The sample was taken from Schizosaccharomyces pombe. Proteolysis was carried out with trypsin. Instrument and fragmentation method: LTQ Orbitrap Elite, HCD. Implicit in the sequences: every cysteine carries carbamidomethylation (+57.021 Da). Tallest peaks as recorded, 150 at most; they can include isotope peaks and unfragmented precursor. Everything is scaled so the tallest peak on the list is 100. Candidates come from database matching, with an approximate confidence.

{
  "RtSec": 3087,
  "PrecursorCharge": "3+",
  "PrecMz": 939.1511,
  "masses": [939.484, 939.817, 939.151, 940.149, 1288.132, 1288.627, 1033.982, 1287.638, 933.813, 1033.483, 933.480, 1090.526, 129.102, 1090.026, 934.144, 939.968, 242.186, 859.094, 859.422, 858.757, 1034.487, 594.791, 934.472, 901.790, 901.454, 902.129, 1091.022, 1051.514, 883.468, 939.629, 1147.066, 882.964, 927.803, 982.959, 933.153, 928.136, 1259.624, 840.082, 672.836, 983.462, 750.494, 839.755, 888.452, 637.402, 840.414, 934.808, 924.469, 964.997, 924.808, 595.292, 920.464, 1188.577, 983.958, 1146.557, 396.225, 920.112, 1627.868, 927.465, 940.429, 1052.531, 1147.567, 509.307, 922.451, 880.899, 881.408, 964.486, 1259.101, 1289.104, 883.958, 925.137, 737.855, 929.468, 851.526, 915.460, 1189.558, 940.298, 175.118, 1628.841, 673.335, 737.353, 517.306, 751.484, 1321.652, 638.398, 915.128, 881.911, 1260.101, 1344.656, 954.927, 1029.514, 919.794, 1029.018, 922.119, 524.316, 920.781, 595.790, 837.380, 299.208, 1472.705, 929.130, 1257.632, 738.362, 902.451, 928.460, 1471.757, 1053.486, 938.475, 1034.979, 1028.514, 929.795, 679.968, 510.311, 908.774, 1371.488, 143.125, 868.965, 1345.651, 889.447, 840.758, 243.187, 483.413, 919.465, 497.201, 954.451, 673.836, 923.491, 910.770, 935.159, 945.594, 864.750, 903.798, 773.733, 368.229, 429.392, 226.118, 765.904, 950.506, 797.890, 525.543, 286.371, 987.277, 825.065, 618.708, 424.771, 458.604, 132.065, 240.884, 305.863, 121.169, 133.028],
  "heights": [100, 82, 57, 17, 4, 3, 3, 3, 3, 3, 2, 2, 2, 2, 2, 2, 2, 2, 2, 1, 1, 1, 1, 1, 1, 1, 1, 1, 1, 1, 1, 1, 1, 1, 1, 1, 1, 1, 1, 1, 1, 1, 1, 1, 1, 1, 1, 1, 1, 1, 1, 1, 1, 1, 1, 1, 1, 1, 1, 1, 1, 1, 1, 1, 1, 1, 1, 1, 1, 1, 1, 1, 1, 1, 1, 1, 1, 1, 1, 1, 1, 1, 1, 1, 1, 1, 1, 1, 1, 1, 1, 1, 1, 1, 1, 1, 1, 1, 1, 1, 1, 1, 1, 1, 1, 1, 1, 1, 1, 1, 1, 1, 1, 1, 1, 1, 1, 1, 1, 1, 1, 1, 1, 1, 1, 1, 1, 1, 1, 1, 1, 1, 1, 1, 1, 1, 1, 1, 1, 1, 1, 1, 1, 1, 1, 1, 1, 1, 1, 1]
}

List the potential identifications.
LKGPQLITGFSAEEGVHYQNETIQR [0.99]

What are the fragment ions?
m/z 939.484: parent^3+ iso1
m/z 939.817: parent^3+ iso2
m/z 939.151: parent^3+
m/z 940.149: parent^3+ iso3
m/z 1033.982: y18^2+ iso1
m/z 1287.638: y10
m/z 933.813: parent-NH3^3+ iso1
m/z 1033.483: y18^2+
m/z 933.480: parent-NH3^3+
m/z 1090.526: y19^2+ iso1
m/z 1090.026: y19^2+
m/z 934.144: parent-NH3^3+ iso2
m/z 242.186: b2
m/z 859.094: y23^3+ iso1
m/z 859.422: y23^3+ iso2
m/z 858.757: y23^3+
m/z 1034.487: y18^2+ iso2
m/z 594.791: y9^2+
m/z 934.472: parent-NH3^3+ iso3
m/z 901.790: y24^3+ iso1
m/z 901.454: y24^3+
m/z 902.129: y24^3+ iso2
m/z 1091.022: y19^2+ iso2
m/z 1051.514: y8
m/z 883.468: b17^2+ iso1
m/z 1147.066: y20^2+ iso1
m/z 882.964: b17^2+
m/z 982.959: y17^2+
m/z 933.153: parent-H2O^3+
m/z 672.836: y11^2+
m/z 983.462: y17^2+ iso1
m/z 750.494: b7
m/z 888.452: y7
m/z 637.402: b6
m/z 595.292: y9^2+ iso1
m/z 1188.577: y9
m/z 983.958: y17^2+ iso2
m/z 1146.557: y20^2+
m/z 396.225: internal GPQL
m/z 1627.868: b16
m/z 1147.567: y20^2+ iso2
m/z 880.899: y15^2+
m/z 881.408: y15^2+ iso1
m/z 964.486: b18^2+
m/z 1259.101: y22^2+
m/z 737.855: y12^2+ iso1
m/z 851.526: b8
m/z 175.118: y1
m/z 673.335: y11^2+ iso1
m/z 737.353: y12^2+
m/z 517.306: y4
m/z 881.911: y15^2+ iso2
m/z 1344.656: y11
m/z 1029.514: b19^2+ iso2
m/z 1029.018: b19^2+ iso1
m/z 524.316: b5
m/z 595.790: y9^2+ iso2
m/z 837.380: y14^2+
m/z 299.208: b3
m/z 738.362: y12^2+ iso2
m/z 1471.757: b14
m/z 1028.514: b19^2+
m/z 1345.651: y11 iso1
m/z 243.187: b2 iso1
m/z 954.451: y16^2+
m/z 673.836: y11^2+ iso2
m/z 226.118: internal PQ